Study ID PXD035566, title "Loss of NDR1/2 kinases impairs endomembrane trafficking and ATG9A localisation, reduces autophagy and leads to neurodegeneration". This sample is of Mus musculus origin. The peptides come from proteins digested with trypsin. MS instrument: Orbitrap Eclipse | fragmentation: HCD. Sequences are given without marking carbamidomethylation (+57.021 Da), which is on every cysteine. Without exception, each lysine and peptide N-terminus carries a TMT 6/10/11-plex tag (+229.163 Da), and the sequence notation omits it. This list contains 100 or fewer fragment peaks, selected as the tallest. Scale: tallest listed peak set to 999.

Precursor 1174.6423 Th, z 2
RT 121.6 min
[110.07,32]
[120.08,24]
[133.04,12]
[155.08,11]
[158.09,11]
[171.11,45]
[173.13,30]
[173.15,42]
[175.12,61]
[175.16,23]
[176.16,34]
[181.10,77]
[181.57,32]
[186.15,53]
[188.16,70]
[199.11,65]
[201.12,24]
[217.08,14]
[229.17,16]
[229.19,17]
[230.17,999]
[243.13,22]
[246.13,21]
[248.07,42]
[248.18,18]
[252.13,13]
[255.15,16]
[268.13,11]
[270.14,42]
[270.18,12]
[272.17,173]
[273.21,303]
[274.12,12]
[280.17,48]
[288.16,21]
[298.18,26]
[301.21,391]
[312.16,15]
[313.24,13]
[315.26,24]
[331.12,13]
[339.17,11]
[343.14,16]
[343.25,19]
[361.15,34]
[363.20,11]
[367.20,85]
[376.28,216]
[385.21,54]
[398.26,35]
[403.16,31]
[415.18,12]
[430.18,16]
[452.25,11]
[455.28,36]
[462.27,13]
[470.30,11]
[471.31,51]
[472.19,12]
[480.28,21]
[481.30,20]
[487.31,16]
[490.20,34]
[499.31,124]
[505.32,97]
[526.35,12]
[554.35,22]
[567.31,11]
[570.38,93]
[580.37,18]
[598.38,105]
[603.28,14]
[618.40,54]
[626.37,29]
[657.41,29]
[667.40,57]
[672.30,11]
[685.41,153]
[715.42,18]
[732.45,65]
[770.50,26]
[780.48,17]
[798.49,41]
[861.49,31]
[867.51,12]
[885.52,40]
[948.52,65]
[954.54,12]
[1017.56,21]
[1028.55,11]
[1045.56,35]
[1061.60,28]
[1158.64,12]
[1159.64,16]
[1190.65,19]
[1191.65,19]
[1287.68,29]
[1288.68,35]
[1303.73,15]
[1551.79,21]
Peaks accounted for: [(376.28, "y1"), (505.32, "y2"), (618.40, "y3"), (732.45, "y4"), (861.49, "y5"), (948.52, "y6"), (1061.60, "y7"), (1190.65, "y8"), (1303.73, "y9"), (301.21, "b1"), (398.26, "b2"), (499.31, "b3"), (598.38, "b4"), (685.41, "b5"), (798.49, "b6"), (885.52, "b7"), (1045.56, "b8"), (1158.64, "b9"), (1287.68, "b10"), (487.31, "y2-H2O"), (715.42, "y4-NH3"), (481.30, "b3-H2O"), (580.37, "b4-H2O"), (667.40, "b5-H2O"), (780.48, "b6-H2O"), (867.51, "b7-H2O"), (273.21, "a1"), (471.31, "a3"), (570.38, "a4"), (657.41, "a5"), (770.50, "a6"), (1017.56, "a8"), (171.11, "int. PT-CO"), (173.13, "int. TV-CO"), (181.10, "int. PT-H2O"), (199.11, "int. PT"), (201.12, "int. TV"), (217.08, "int. SE"), (243.13, "int. LE"), (246.13, "int. CL-CO"), (248.07, "int. SC"), (270.14, "int. TVS-H2O"), (274.12, "int. CL"), (280.17, "int. PTV-H2O"), (288.16, "int. TVS"), (298.18, "int. PTV"), (331.12, "int. SEN"), (343.14, "int. ISC-H2O"), (361.15, "int. ISC"), (385.21, "int. PTVS"), (403.16, "int. CLE"), (490.20, "int. SCLE"), (133.04, "Imm-C(cam)"), (230.17, "tag ion"), (1159.64, "b9 13C"), (1191.65, "y8 13C"), (1288.68, "b10 13C")]
Best hit: APTVSISCLELSENLEK [very high, 99%]
Modified residues: only the fixed ones | Formula: C96[13C]8H176N22[15N]2O34S | Error: -0.4 ppm | From protein: Proton-coupled zinc antiporter SLC30A1 (Slc30a1, Q60738) | Residues: 457-473 | Observed mass: 2347.270 Da | Order not shown by the fragments: none